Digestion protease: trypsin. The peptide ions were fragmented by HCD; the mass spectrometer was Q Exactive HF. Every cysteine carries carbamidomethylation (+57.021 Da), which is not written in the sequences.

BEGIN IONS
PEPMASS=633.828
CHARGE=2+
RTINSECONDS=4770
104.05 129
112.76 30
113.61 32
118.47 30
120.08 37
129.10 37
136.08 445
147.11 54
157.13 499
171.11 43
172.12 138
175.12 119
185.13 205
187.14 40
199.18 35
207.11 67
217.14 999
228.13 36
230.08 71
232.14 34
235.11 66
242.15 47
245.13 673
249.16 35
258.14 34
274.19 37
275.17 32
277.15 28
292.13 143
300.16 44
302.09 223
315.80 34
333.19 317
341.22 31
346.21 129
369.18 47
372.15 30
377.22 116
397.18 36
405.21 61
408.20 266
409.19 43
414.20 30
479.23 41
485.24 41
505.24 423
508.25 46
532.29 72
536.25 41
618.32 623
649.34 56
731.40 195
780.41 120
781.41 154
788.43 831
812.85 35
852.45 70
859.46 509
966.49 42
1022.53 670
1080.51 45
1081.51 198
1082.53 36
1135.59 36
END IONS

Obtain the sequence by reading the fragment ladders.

The precursor ion (m/z 633.828, charge 2+) has a neutral mass of 1265.641 Da.

From the C-terminus, the y series, with water plus one proton (19.018) as its origin:
y1 175.12: +156.10 = R
y2 232.14: +57.02 = G
y3 333.19: +101.05 = T
y5 505.24: +172.05 = a gap that may be D + G (this step gives no order)
y6 618.32: +113.08 = L/I
y7 731.40: +113.08 = L/I
y8 788.43: +57.03 = G
y9 859.46: +71.03 = A
y10 1022.53: +163.07 = Y
Taking the last y ion from MH+ leaves 244.12 = a gap that may be F + P, or L/I + M (this step gives no order)

b ladder (N-terminus first), start = proton (1.007):
b2 245.13: +244.12 = a gap that may be F + P, or L/I + M (this step gives no order)
b3 408.20: +163.07 = Y
b4 479.23: +71.03 = A
b5 536.25: +57.02 = G
b6 649.34: +113.09 = L/I

Together the steps give [244.12 Da]YAGLL[172.05 Da]TGR, with each open stretch written as its mass. I and L are not distinguished.

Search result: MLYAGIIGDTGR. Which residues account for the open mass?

- ML: calculated 244.125, observed 244.12
- GD: calculated 172.048, observed 172.05
Total: 1265.644 Da calculated, 1265.641 Da from the precursor.

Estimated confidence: very high, 99%
Assigned peaks:
175.12,y1 +R
232.14,y2 +G
333.19,y3 +T
505.24,y5 +GD
618.32,y6 +I
731.40,y7 +I
788.43,y8 +G
859.46,y9 +A
1022.53,y10 +Y
245.13,b2 +ML
408.20,b3 +Y
479.23,b4 +A
536.25,b5 +G
649.34,b6 +I
217.14,a2
171.11,internal GI
207.11,internal YA-CO
235.11,internal YA
242.15,internal AGI
249.16,internal LY-CO
277.15,internal LY
292.13,internal YAG
341.22,internal GIIG
405.21,internal LYAG
104.05,immonium M
136.08,immonium Y